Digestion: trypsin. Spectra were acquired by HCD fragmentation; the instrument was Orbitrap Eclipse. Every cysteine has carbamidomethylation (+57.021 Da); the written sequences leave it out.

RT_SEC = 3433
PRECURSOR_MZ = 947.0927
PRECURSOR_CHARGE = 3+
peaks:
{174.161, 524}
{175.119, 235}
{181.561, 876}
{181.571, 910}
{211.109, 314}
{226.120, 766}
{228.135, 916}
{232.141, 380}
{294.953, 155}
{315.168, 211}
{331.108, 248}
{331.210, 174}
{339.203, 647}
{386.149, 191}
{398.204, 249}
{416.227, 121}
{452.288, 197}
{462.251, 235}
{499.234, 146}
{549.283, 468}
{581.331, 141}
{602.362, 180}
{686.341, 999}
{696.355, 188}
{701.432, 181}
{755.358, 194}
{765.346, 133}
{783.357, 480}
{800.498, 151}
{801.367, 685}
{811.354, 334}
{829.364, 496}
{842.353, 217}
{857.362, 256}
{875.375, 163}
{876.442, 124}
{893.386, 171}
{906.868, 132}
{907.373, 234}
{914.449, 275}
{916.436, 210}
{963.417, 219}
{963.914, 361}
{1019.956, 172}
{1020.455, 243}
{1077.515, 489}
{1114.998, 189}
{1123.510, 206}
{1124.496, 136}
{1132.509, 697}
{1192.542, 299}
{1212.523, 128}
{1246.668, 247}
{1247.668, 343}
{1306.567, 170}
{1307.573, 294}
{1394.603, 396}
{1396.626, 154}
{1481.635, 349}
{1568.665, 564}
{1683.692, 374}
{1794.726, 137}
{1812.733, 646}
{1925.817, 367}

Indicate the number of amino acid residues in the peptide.
Residues: 25.

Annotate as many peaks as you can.
175.119 -> y1 +R | 232.141 -> y2 +G | 331.210 -> y3 +V | 462.251 -> y4 +M | 549.283 -> y5 +S | 686.341 -> y6 +H | 1077.515 -> y9 +YLD | 1192.542 -> y10 +D | 1307.573 -> y11 +D | 1394.603 -> y12 +S | 1481.635 -> y13 +S | 1568.665 -> y14 +S | 1683.692 -> y15 +D | 842.353 -> y15++ | 1812.733 -> y16 +E | 906.868 -> y16++ | 963.417 -> y17++ +L | 1019.956 -> y18++ +L | 1132.509 -> y20++ +PQ | 1212.523 -> y21++ +C | 1306.567 -> y23++ +ST | 228.135 -> b2 +VQ | 315.168 -> b3 +S | 801.367 -> b7 | 914.449 -> b8 +L | 1925.817 -> b17 | 1794.726 -> y16-H2O | 1123.510 -> y20-H2O++ | 211.109 -> b2-NH3 | 398.204 -> b4-H2O | 783.357 -> b7-H2O | 226.120 -> PQ internal | 339.203 -> PQL internal | 386.149 -> CPQ internal | 452.288 -> PQLL internal | 499.234 -> CPQL internal | 581.331 -> PQLLE internal | 696.355 -> PQLLED internal | 907.373 -> y16++ iso1 | 963.914 -> y17++ iso1 | 1020.455 -> y18++ iso1

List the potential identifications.
VQSTCPQLLEDSSSDDYLDHSMVGR
Estimated probability: 0.99